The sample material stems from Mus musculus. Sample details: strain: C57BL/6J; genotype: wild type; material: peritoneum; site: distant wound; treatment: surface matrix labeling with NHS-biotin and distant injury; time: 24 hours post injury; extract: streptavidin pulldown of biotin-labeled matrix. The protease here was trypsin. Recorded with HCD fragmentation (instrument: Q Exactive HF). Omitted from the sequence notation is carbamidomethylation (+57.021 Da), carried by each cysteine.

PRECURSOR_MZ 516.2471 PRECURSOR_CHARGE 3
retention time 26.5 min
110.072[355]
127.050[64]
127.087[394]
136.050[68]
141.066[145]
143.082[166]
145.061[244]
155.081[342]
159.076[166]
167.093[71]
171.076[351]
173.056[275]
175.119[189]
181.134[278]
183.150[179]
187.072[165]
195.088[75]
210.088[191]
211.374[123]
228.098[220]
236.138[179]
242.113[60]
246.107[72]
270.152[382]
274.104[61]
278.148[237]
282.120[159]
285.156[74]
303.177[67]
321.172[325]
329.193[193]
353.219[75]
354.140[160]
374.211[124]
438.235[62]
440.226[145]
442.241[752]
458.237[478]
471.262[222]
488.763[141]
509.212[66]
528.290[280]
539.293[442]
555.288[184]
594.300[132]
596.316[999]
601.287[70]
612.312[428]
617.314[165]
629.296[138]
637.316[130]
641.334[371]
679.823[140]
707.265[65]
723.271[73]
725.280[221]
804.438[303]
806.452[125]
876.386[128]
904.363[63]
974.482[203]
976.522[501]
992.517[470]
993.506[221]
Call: DGTSGH[Oxidation]P[Oxidation]GPIGPP[Oxidation]GPR [tentative] / DGTSGHP[Oxidation]GPIGP[Oxidation]P[Oxidation]GPR [doubtful] / DGTSGHP[Oxidation]GP[Oxidation]IGPP[Oxidation]GPR [doubtful]
Too few site-determining ions to place the modification firmly.
Fragment annotation (best match):
mz,ion
175.119,y1
329.193,y3
442.241,y4
539.293,y5
270.152,y5^2
596.316,y6
806.452,y8
976.522,y10
488.763,y10^2
637.316,y13^2
173.056,b2
274.104,b3
723.271,b8-18
145.061,a2
246.107,a3
438.235,int P[Oxidation]GPIG
110.072,immonium H